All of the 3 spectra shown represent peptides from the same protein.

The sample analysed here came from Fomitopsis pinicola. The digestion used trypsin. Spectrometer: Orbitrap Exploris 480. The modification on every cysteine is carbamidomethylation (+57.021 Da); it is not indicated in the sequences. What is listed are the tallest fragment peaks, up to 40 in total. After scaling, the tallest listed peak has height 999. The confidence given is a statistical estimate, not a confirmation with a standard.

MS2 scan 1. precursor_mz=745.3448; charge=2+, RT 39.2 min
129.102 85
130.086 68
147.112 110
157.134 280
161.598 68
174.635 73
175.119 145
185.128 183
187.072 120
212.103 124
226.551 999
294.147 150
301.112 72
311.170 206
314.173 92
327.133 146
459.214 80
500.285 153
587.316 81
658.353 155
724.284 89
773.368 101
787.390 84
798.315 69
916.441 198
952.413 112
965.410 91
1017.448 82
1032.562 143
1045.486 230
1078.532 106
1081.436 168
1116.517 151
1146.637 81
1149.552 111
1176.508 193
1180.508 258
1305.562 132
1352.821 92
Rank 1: AIEMEEEASPVER - high, 99%
Interpreted peaks:
129.102 85 ?
130.086 68 ?
147.112 110 ?
157.134 280 a(2)
161.598 68 ?
174.635 73 ?
175.119 145 y(1)
185.128 183 b(2)
187.072 120 ?
212.103 124 ?
226.551 999 ?
294.147 150 ?
301.112 72 ?
311.170 206 ?
314.173 92 b(3)
327.133 146 ?
459.214 80 ?
500.285 153 y(4)
587.316 81 y(5)
658.353 155 y(6)
724.284 89 ?
773.368 101 ?
787.390 84 y(7)
798.315 69 ?
916.441 198 y(8)
952.413 112 ?
965.410 91 ?
1017.448 82 ?
1032.562 143 ?
1045.486 230 y(9)
1078.532 106 ?
1081.436 168 ?
1116.517 151 ?
1146.637 81 ?
1149.552 111 ?
1176.508 193 y(10)
1180.508 258 ?
1305.562 132 y(11)
1352.821 92 ?

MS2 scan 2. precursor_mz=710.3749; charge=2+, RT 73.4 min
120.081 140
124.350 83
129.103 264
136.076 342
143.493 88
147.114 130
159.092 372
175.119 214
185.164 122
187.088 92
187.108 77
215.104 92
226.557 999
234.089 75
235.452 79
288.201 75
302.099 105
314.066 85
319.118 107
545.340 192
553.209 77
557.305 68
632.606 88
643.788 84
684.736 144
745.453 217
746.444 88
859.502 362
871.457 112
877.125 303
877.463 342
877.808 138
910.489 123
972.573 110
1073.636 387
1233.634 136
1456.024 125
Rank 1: WCTLNSITGVIR - high, 99%
Interpreted peaks:
120.081 140 ?
124.350 83 ?
129.103 264 ?
136.076 342 ?
143.493 88 ?
147.114 130 ?
159.092 372 immonium W
175.119 214 y(1)
185.164 122 ?
187.088 92 ?
187.108 77 ?
215.104 92 ?
226.557 999 ?
234.089 75 ?
235.452 79 ?
288.201 75 y(2)
302.099 105 ?
314.066 85 ?
319.118 107 a(2)
545.340 192 y(5)
553.209 77 ?
557.305 68 ?
632.606 88 ?
643.788 84 ?
684.736 144 ?
745.453 217 y(7)
746.444 88 ?
859.502 362 y(8)
871.457 112 ?
877.125 303 ?
877.463 342 ?
877.808 138 ?
910.489 123 ?
972.573 110 y(9)
1073.636 387 y(10)
1233.634 136 ?
1456.024 125 ?

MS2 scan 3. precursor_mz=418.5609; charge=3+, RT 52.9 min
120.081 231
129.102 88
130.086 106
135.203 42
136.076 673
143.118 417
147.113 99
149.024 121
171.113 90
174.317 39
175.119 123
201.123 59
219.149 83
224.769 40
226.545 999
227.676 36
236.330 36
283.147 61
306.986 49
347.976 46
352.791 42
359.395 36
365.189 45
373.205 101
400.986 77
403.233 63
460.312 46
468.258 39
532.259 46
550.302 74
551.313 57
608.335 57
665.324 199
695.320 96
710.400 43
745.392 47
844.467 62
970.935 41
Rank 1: YFVVHGGLFSK - high, 99%
Interpreted peaks:
120.081 231 immonium F
129.102 88 y(1)-H2O
130.086 106 y(1)-NH3
135.203 42 ?
136.076 673 immonium Y
143.118 417 ?
147.113 99 y(1)
149.024 121 ?
171.113 90 ?
174.317 39 ?
175.119 123 ?
201.123 59 ?
219.149 83 ?
224.769 40 ?
226.545 999 ?
227.676 36 ?
236.330 36 ?
283.147 61 a(2)
306.986 49 ?
347.976 46 ?
352.791 42 ?
359.395 36 ?
365.189 45 int. HGGL
373.205 101 y(7)²⁺
400.986 77 ?
403.233 63 ?
460.312 46 ?
468.258 39 ?
532.259 46 ?
550.302 74 ?
551.313 57 y(5)
608.335 57 y(6)
665.324 199 ?
695.320 96 ?
710.400 43 ?
745.392 47 y(7)
844.467 62 y(8)
970.935 41 ?

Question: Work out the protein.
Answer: Serine/threonine-protein phosphatase (FOMPIDRAFT_1166237, S8DXJ3, Fomitopsis schrenkii).

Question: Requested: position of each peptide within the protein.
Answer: AIEMEEEASPVER (61-73), YFVVHGGLFSK (285-295), WCTLNSITGVIR (352-363).

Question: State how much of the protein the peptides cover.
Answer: Of 436 residues, they cover 36 (8%).